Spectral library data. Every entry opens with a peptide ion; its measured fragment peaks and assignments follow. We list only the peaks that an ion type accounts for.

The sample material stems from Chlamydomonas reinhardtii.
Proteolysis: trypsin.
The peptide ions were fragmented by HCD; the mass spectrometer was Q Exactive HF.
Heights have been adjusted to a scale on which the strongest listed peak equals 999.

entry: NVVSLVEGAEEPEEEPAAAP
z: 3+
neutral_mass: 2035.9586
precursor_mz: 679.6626
|mz|intensity|Annotation|
|---:|---:|---:|
|186.123|999|a2|
|214.118|863|b2|
|485.186|812|int EEPE|
|240.134|761|y3-H2O|
|187.108|704|y2|
|169.097|611|y2-H2O|
|495.292|539|b5-H2O|
|356.145|453|int EEP|
|313.187|391|b3|
|311.171|385|y4-H2O|
|795.349|361|y8-H2O|
|382.210|269|b4-H2O|
|653.274|269|int PEEEPA|
|612.372|256|b6|
|513.305|255|b5|
|869.479|240|b9|
|258.145|187|y3|
|400.219|181|b4|
|426.234|160|y5|
|998.506|139|b10|
|582.239|121|int PEEEP|
Reliability: high, 99%

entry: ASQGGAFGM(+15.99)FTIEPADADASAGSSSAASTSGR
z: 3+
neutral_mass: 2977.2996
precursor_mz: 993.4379
|mz|intensity|Annotation|
|---:|---:|---:|
|967.440|999|y11|
|1125.511|456|y13|
|1038.477|452|y12|
|470.186|400|int PADAD|
|823.384|301|y9|
|910.419|285|y10|
|736.357|254|y8|
|1313.586|230|b13|
|284.123|217|int PAD|
|578.288|201|y6|
|507.251|184|y5|
|649.323|180|y7|
|1196.542|150|y14|
|1311.564|143|y15|
|1166.526|133|b12-H2O|
|1665.702|107|y19|
|541.221|104|int PADADA|
|355.159|102|int PADA|
|420.217|101|y4|
|1184.526|95|b12|
|824.370|95|y19-H2O 2+|
|319.171|94|y3|
|833.365|84|y19 2+|
|949.423|82|y11-H2O|
|1053.431|80|b11-H2O|
|619.275|75|b7|
|1071.441|75|b11|
|175.118|70|y1|
|1107.480|64|y13-H2O|
|1382.600|63|y16|
|169.096|62|int PA|
|1167.516|54|b12-NH3|
|232.139|52|y2|
|159.075|46|b2|
|187.071|45|int AD|
|1647.703|45|y19-H2O|
Reliability: high, 99%